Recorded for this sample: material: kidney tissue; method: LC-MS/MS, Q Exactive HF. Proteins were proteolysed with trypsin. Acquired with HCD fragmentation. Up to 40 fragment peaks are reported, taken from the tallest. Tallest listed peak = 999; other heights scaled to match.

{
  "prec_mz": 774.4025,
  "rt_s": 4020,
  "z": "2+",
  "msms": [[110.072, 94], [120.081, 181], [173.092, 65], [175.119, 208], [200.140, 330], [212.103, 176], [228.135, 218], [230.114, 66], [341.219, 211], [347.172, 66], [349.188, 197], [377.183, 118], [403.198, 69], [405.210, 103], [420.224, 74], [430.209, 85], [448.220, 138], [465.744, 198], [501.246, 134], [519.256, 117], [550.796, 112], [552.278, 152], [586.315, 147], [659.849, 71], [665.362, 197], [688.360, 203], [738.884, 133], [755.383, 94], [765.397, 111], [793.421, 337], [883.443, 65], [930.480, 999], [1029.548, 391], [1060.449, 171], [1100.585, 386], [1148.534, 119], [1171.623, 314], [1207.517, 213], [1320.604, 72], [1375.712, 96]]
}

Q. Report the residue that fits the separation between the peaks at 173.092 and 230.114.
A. It works out to 57.022, which fits glycine (G) (residue mass 57.021).

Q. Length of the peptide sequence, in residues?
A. 14 amino acid residues.

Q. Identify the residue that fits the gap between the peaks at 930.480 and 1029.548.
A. Between the peaks lies a gap of 99.068, matching valine (V), for which the residue mass is 99.068.

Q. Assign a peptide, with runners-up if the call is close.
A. ATGFAAVHQLFTER (99%)

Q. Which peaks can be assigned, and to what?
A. 110.07 Imm-H, 120.08 Imm-F, 173.09 b_2, 175.12 y_1, 212.10 b_3-H2O, 230.11 b_3, 347.17 internal-GFAA, 349.19 a_4, 377.18 b_4, 405.21 y_3, 420.22 a_5, 430.21 b_5-H2O, 448.22 b_5, 465.74 y_7++, 501.25 b_6-H2O, 519.26 b_6, 550.80 y_9++, 552.28 y_4, 586.32 y_10++, 659.85 y_11++, 665.36 y_5, 688.36 y_12++, 738.88 y_13++, 755.38 b_8, 765.40 p-H2O++, 793.42 y_6, 883.44 b_9, 930.48 y_7, 1029.55 y_8, 1100.59 y_9, 1171.62 y_10, 1375.71 y_12